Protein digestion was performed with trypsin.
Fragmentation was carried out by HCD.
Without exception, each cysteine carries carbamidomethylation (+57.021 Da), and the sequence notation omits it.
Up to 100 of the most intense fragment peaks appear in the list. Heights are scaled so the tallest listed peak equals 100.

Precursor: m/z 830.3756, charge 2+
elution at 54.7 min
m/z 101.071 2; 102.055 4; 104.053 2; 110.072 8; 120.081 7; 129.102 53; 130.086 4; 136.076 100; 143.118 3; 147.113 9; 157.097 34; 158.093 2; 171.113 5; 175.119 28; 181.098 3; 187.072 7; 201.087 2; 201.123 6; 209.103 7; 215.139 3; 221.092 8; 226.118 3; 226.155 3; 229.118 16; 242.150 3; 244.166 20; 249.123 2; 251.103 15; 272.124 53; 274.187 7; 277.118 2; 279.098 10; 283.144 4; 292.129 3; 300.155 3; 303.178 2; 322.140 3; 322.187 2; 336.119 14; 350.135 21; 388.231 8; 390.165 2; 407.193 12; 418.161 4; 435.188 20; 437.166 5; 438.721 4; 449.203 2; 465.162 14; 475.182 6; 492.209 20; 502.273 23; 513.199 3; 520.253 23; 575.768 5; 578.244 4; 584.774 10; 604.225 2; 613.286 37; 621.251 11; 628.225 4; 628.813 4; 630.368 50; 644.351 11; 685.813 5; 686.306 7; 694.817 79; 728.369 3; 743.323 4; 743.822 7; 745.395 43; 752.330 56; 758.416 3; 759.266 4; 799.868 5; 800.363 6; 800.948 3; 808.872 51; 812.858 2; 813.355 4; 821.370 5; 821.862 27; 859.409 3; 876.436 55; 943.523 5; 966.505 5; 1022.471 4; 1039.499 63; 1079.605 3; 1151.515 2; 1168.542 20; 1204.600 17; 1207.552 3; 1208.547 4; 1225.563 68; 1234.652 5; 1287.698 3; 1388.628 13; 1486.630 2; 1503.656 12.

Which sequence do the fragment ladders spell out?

The precursor sits at m/z 830.3756 with charge 2+, so the neutral mass is 1658.737 Da.

y ladder from the C-terminus, baseline water + proton = 19.018:
y1 175.119: +156.101 = R
y2 274.187: +99.068 = V
y3 388.231: +114.044 = N
y4 502.273: +114.042 = N
y5 630.368: +128.095 = K
y6 745.395: +115.027 = D
y7 876.436: +131.041 = M
y8 1039.499: +163.063 = Y
y9 1168.542: +129.043 = E
y10 1225.563: +57.021 = G
y11 1388.628: +163.065 = Y
y12 1503.656: +115.028 = D
Mass difference, last y ion to MH+: 156.09 = a gap that could be R, or G + V

Series: b; read from: N-terminus; start: a proton (1.007):
b ion 157.097: +156.090 = a gap that could be R, or G + V
b ion 272.124: +115.027 = D
b ion 435.188: +163.064 = Y
b ion 492.209: +57.021 = G
b ion 621.251: +129.042 = E

Combined: {156.090}DYGEYMDKNNVR. These steps give only the mass of each gap.

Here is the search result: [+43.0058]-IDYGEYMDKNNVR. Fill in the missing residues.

156.090 Da is [+43.0058]-I, whose residues add up to 156.090.
The peptide's calculated mass is 1658.736 Da.

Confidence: 0.99
What each peak is: {"immonium E": 102.055, "immonium M": 104.053, "a1": 129.102, "immonium Y": 136.076, "b1": 157.097, "y1-NH3": 158.093, "y1": 175.119, "internal GE": 187.072, "internal YG": 221.092, "internal DY-CO": 251.103, "b2": 272.124, "y2": 274.187, "internal DY": 279.098, "internal DYG": 336.119, "internal YGE": 350.135, "y3": 388.231, "a3": 407.193, "b3": 435.188, "y7²⁺": 438.721, "internal DYGE": 465.162, "b4": 492.209, "y4": 502.273, "internal YGEY": 513.199, "y8²⁺": 520.253, "y9-H2O²⁺": 575.768, "y9²⁺": 584.774, "y10²⁺": 613.286, "b5": 621.251, "y5": 630.368, "y11-H2O²⁺": 685.813, "y11-NH3²⁺": 686.306, "y11²⁺": 694.817, "y6-NH3": 728.369, "b12²⁺": 743.323, "y12-NH3²⁺": 743.822, "y6": 745.395, "y12²⁺": 752.330, "prec-H2O²⁺": 821.370, "prec-NH3²⁺": 821.862, "y7-NH3": 859.409, "y7": 876.436, "y8-NH3": 1022.471, "y8": 1039.499, "y9-NH3": 1151.515, "y9": 1168.542, "y10-H2O": 1207.552, "y10-NH3": 1208.547, "y10": 1225.563, "y11": 1388.628, "y12-NH3": 1486.630, "y12": 1503.656}